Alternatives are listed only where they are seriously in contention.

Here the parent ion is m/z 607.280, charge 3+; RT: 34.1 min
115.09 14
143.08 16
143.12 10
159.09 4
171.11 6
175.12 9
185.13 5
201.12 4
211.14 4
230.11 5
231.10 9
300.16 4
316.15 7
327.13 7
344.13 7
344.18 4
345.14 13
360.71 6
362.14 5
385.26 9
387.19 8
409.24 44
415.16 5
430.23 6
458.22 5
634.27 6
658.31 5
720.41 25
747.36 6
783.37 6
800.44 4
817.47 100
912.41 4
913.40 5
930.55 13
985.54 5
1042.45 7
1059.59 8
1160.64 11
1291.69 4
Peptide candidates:
1) RPC(cam)PFWNDINQC(cam)GR | 90%
Molecular formula: C77H114N26O22S2
Cleavages seen: 4 of 13
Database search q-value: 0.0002
Source protein: ERO1-like protein alpha (ERO1A, A5PJN2)
Residues: 83-96
Annotation:
y1: 175.12
y5: 634.27
y6: 747.36
b5: 658.31
W immonium: 159.09
Further peaks fit a co-eluting peptide: AASDIAMTELPPTHPIR (3+, m/z 607.31): b2 143.08, b3 230.11, b4 345.14, y3 385.26, b5 458.22, y6 720.41, y7 817.47, y8 930.55, y9 1059.59, y10 1160.64, y11 1291.69

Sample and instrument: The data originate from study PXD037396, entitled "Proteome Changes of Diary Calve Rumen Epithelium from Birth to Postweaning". Source organism: Bos taurus. Sample conditions: strain: Holstein; material: rumen epithelium. Digest: trypsin. MS2 spectra: HCD, acquired on Q Exactive HF.